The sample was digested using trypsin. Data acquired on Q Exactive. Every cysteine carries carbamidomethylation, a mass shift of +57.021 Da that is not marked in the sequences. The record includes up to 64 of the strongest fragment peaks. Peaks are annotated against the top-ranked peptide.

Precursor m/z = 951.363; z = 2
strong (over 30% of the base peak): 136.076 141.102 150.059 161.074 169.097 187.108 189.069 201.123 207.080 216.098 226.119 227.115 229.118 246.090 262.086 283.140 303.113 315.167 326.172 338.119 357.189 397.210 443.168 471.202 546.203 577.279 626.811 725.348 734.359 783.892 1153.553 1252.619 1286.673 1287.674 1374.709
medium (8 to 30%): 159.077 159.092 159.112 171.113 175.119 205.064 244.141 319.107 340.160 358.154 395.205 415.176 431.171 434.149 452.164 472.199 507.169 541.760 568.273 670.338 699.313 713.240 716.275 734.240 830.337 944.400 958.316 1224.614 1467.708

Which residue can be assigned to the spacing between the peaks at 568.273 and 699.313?
The gap amounts to 131.040; the matching residue is methionine (M) at residue mass 131.040.

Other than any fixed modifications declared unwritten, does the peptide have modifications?
Yes, record oxidation on M17.

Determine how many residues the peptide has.
It contains 22 residues.

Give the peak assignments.
y1 at 150.059 | y2-H2O at 189.069 | a2 at 201.123 | y2 at 207.080 | int. PAG at 226.119 | b2 at 229.118 | int. GGM at 246.090 | int. GGM(+15.99) at 262.086 | int. PAGG at 283.140 | int. GGGM at 303.113 | int. GGM(+15.99)G at 319.107 | b3 at 326.172 | y3 at 338.119 | int. PAGGG at 340.160 | b4 at 397.210 | y5 at 452.164 | int. PAGGGM at 471.202 | b7 at 568.273 | b8 at 699.313 | y8 at 713.240 | b11 at 944.400

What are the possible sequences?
{"DLPAGGGMGGMGGMGGM(+15.99)GGMGM": "85%", "DLPAGGGMGGMGGM(+15.99)GGMGGMGM": "10%"}
These differ only in where the modification sits.

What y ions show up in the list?
y1, y2, y3, y5 and y8.